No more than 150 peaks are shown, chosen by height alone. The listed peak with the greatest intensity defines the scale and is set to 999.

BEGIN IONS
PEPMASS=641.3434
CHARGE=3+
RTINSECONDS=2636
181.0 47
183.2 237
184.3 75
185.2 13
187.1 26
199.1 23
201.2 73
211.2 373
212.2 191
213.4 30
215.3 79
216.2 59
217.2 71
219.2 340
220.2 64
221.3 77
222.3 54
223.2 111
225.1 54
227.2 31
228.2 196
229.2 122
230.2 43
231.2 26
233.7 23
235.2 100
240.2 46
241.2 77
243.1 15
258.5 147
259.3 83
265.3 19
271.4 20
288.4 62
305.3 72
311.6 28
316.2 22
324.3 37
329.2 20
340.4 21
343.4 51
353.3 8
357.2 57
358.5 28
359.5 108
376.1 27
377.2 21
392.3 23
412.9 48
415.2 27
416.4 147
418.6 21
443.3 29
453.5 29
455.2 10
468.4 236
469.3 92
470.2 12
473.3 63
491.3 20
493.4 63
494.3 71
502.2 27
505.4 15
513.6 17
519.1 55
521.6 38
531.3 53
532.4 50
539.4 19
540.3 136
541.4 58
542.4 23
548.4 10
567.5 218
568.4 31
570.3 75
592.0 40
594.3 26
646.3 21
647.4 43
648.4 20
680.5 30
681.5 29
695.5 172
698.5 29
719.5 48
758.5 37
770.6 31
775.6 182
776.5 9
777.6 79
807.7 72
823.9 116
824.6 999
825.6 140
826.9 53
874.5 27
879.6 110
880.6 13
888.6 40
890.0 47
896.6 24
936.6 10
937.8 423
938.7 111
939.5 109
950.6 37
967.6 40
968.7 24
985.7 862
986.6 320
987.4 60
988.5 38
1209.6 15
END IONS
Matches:
* (itraq8)-YVQELPLEDDGALR (confidence 99%)
Chemical formula: C78[13C]7H136N21[15N]O28
Monoisotopic mass: 1921.0100 Da
Share of listed intensity explained: 43%
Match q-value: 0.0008
From protein: von Willebrand factor A domain-containing protein 5A (Vwa5al1, D4A1U8)
Protein positions: 246-259
Peak identities: 288.4 y2, 359.5 y3, 416.4 y4, 775.6 y7, 888.6 y8, 985.7 y9, 493.4 y9++, 468.4 b1, 567.5 b2, 695.5 b3, 824.6 b4, 937.8 b5, 469.3 b1 iso1, 568.4 b2 iso1, 776.5 y7 iso1, 825.6 b4 iso1, 938.7 b5 iso1, 986.6 y9 iso1

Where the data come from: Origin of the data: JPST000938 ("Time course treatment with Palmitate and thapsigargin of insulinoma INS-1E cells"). This one is from Rattus rattus. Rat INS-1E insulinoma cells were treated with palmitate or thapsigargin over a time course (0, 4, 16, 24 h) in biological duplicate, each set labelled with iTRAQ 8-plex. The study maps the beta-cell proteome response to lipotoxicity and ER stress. The sample: material: INS-1E insulinoma cells; strain: INS-1E. Protein cleavage by trypsin. The fragmentation method was CID, and the measurements were made on LTQ Orbitrap Velos. Low-resolution MS/MS; allow 0.5 m/z on fragment masses.